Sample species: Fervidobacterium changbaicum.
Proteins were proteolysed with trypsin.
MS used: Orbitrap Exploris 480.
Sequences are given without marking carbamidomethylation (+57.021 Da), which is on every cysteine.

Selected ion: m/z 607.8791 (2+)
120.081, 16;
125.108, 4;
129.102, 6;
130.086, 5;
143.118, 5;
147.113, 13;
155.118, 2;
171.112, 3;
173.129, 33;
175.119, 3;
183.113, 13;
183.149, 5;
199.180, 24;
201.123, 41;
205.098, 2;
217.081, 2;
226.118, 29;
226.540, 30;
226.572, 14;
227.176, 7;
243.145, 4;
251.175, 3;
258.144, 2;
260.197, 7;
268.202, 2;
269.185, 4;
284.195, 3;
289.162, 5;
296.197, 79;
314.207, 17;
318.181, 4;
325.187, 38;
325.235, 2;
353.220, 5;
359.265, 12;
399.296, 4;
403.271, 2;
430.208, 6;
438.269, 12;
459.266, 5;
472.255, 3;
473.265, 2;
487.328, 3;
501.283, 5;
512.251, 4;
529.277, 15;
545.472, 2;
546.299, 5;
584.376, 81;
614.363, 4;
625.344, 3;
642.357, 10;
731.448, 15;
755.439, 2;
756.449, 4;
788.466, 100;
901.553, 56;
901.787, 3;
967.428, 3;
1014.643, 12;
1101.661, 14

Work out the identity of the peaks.
immonium F at 120.081, y1-H2O at 129.102, y1-NH3 at 130.086, LG-CO internal at 143.118, y1 at 147.113, LG internal at 171.112, a2 at 173.129, b2-H2O at 183.113, LL-CO internal at 199.180, b2 at 201.123, GF internal at 205.098, PQ internal at 226.118, LL internal at 227.176, y2 at 260.197, LLG internal at 284.195, b3-H2O at 296.197, b3 at 314.207, LGF internal at 318.181, PQV internal at 325.187, y3 at 359.265, GFPQ internal at 430.208, PQVL internal at 438.269, FPQV internal at 472.255, y4 at 487.328, y5 at 584.376, y6 at 731.448, y7 at 788.466, y8 at 901.553, y9 at 1014.643, y10 at 1101.661

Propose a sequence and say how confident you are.
LSLLGFPQVLK
Certainty: almost certain

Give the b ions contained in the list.
b2 and b3.